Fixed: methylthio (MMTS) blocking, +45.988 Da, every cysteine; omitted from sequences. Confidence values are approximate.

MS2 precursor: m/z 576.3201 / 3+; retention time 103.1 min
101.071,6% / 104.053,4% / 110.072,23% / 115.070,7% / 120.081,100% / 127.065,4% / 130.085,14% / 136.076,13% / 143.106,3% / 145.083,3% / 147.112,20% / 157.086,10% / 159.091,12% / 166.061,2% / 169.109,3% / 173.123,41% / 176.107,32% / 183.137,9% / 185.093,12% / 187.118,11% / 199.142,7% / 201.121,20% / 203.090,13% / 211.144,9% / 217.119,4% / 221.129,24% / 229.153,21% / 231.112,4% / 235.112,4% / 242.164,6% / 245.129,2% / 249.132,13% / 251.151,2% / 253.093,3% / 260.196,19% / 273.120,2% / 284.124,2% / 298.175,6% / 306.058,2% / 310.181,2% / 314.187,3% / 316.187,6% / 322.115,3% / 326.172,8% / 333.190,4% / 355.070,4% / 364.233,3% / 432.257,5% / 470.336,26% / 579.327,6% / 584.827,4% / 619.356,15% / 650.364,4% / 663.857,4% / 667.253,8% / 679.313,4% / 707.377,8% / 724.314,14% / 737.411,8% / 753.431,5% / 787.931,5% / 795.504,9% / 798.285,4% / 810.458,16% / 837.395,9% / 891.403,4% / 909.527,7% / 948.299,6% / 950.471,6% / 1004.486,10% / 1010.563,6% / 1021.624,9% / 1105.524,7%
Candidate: SLLSSASATVGHGITAVR
Match probability: 90%
Modifications: none
Chemical formula: C73H127N23O25
Calculated mass: 1725.9373 Da
Matched intensity: 13%
Backbone bonds with an ion: 8 of 17
Precursor neutral mass: 1725.938 Da
Matched peaks: 110.072: imm(H), 201.121: b2, 584.827: y12^2+, 663.857: y14^2+, 707.377: y15^2+, 753.431: y7, 810.458: y8, 909.527: y9, 1010.563: y10

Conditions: Species of origin: Gallus gallus. Proteins were subjected to digestion with trypsin. The experiment used Q Exactive as its mass spectrometer.